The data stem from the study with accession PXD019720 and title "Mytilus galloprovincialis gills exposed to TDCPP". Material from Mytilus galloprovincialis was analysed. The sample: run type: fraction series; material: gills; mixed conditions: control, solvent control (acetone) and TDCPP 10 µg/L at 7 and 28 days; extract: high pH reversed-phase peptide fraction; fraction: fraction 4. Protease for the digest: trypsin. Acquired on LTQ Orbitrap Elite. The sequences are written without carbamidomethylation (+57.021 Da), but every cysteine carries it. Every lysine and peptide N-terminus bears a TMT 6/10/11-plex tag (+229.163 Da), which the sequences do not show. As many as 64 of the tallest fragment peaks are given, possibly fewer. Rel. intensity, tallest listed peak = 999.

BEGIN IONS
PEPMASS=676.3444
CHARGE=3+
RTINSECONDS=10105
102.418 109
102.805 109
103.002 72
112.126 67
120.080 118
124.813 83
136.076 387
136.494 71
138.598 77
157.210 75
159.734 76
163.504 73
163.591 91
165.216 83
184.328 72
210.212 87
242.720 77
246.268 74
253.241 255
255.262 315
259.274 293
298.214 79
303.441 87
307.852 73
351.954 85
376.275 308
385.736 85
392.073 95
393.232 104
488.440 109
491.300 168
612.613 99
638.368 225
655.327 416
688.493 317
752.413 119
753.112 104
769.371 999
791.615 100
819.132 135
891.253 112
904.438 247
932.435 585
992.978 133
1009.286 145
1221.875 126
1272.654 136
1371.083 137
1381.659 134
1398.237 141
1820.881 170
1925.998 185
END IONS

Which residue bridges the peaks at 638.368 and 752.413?
For a gap of 114.045, the match is asparagine (N), with residue mass 114.043.

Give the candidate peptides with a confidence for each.
YFDNYIETNFDK [99%]

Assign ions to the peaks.
120.080 [immonium F], 136.076 [immonium Y], 376.275 [y1], 393.232 [b1], 491.300 [y2], 638.368 [y3], 655.327 [b3], 752.413 [y4], 769.371 [b4], 904.438 [a5], 932.435 [b5]